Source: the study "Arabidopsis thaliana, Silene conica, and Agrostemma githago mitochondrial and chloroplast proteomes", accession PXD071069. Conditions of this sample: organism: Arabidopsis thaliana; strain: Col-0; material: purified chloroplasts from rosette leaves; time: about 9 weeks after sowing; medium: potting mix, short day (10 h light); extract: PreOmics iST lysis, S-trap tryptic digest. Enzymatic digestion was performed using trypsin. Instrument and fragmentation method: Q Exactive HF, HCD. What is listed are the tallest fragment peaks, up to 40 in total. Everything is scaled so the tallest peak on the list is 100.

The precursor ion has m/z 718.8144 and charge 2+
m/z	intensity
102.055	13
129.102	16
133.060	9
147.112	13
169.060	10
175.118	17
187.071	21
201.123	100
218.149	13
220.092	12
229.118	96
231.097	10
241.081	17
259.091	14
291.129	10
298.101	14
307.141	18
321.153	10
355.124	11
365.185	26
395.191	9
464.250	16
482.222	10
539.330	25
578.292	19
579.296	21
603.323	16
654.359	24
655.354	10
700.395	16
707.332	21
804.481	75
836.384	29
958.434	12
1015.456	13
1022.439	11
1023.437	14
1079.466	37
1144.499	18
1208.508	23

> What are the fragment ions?
102.055,immonium E
129.102,y1-H2O
147.112,y1
169.060,int(EG-H2O)
187.071,int(EG)
201.123,a2
218.149,y2
229.118,b2
231.097,int(EE-CO)
241.081,int(EE-H2O)
259.091,int(EE)
365.185,y3
464.250,y4
578.292,y5
707.332,y6
836.384,y7
1022.439,y9
1079.466,y10
1144.499,y11-CH4SO
1208.508,y11

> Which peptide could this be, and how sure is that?
VEEGGEEENVM(+15.99)AK
Probability correct: 99%

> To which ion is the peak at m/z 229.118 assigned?
m/z 229.118 corresponds to b2, i.e. the first 2 residues (VE), charge 1+.

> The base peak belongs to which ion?
mz=201.123; ion=a2; description=the first 2 residues (VE), charge 1+, minus CO